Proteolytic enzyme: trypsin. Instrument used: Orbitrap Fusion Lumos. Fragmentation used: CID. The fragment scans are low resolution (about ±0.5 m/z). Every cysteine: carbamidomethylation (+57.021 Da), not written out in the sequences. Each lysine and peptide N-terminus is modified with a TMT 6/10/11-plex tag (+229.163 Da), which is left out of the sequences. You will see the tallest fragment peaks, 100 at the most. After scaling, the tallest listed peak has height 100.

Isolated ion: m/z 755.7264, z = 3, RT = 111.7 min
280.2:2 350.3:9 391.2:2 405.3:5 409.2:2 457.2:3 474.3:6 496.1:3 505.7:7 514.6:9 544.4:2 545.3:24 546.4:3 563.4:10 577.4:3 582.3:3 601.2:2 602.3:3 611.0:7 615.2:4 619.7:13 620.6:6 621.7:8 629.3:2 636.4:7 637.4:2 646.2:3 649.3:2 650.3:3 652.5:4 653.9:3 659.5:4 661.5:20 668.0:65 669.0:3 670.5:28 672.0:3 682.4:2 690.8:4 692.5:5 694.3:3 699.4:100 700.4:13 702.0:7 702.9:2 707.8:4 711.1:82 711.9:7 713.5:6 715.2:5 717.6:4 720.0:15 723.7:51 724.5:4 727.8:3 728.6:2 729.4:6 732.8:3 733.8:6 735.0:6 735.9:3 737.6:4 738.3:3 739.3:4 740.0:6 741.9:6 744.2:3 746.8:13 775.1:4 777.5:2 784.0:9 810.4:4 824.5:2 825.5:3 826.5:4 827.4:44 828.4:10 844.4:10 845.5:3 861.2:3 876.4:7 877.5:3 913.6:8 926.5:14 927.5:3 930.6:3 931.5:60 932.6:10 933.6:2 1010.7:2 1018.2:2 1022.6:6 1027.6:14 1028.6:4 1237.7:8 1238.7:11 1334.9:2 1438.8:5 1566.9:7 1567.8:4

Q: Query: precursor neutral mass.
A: 2264.157 Da, the result of (m/z minus 1.00728) times 3.

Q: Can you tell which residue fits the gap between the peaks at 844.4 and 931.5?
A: The separation is 87.1, consistent with serine (S) at residue mass 87.0.

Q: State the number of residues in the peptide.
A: A total of 19 residues.

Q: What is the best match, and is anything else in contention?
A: DSLPSDSPPITVQPQANNR [99%]

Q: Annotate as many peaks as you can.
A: 350.3 = y(6)(2+), 457.2 = y(4)-NH3, 474.3 = y(4), 514.6 = y(9)(2+), 545.3 = b(3), 546.4 = b(3) M+1, 563.4 = b(9)(2+), 602.3 = y(5), 619.7 = b(10)(2+) or y(11)(2+), 661.5 = b(11)-H2O(2+), 668.0 = y(12)(2+), 670.5 = b(11)(2+), 682.4 = y(6)-NH3, 699.4 = y(6), 700.4 = y(6) M+1, 711.1 = b(12)-H2O(2+), 720.0 = b(12)(2+), 729.4 = b(5), 784.0 = b(13)(2+), 810.4 = y(7)-NH3, 827.4 = y(7), 828.4 = y(7) M+1, 844.4 = b(6), 845.5 = b(6) M+1, 926.5 = y(8), 927.5 = y(8) M+1, 931.5 = b(7), 932.6 = b(7) M+1, 1027.6 = y(9), 1237.7 = y(11), 1238.7 = b(10), 1334.9 = y(12), 1438.8 = b(12), 1566.9 = b(13), 1567.8 = b(13) M+1